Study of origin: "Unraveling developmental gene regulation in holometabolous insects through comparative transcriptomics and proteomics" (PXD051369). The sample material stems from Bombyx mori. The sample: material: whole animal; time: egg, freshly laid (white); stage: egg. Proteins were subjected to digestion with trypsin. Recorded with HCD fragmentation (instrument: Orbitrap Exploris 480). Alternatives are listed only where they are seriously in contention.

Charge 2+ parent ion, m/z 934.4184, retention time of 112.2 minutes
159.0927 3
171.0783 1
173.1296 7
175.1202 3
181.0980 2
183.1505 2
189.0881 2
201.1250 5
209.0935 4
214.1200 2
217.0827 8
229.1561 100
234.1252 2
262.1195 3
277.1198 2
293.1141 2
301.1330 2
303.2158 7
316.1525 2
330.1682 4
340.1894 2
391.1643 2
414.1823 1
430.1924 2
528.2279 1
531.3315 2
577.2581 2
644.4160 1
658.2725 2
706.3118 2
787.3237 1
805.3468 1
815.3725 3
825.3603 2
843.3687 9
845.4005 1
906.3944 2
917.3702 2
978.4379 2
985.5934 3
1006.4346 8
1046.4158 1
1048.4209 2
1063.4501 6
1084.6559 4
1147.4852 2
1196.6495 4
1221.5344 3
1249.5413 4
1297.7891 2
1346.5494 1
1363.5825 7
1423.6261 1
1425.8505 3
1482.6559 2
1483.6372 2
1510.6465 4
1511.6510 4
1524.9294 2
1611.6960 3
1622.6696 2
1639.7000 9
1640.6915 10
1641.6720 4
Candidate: TDVNFEHYGWNFEPL 90%
Modifications: none
Chemical formula: C88H114N20O26
Species: Bombyx mori
Precursor neutral mass: 1866.822 Da
Order taken from the database: T1-D2, P14-L15
Peak identities:
ion	m/z
Imm-W	159.0927
a2	189.0881
int. VN	214.1200
b2	217.0827
y2	229.1561
int. NF-CO	234.1252
int. NF	262.1195
int. FE	277.1198
int. HY	301.1330
b3	316.1525
y3-H2O	340.1894
int. NFE	391.1643
int. FEH	414.1823
b4	430.1924
b5	577.2581
b6	706.3118
a7	815.3725
b7-H2O	825.3603
b7	843.3687
y7-NH3	845.4005
a8	978.4379
b8	1006.4346
b9-NH3	1046.4158
b9	1063.4501
a10	1221.5344
b10	1249.5413
b11-NH3	1346.5494
b11	1363.5825
a12	1482.6559
b12	1510.6465
b12 13C	1511.6510
a13	1611.6960
b13-NH3	1622.6696
b13	1639.7000
b13 13C	1640.6915
Apparently also in the isolation window: SLEYESQGQGSIVQNVVNNLIIDKR/3 at m/z 935.16, with y1 175.1202, b2 201.1250, y2 303.2158, b3 330.1682, y4 531.3315, y5 644.4160, y9 1084.6559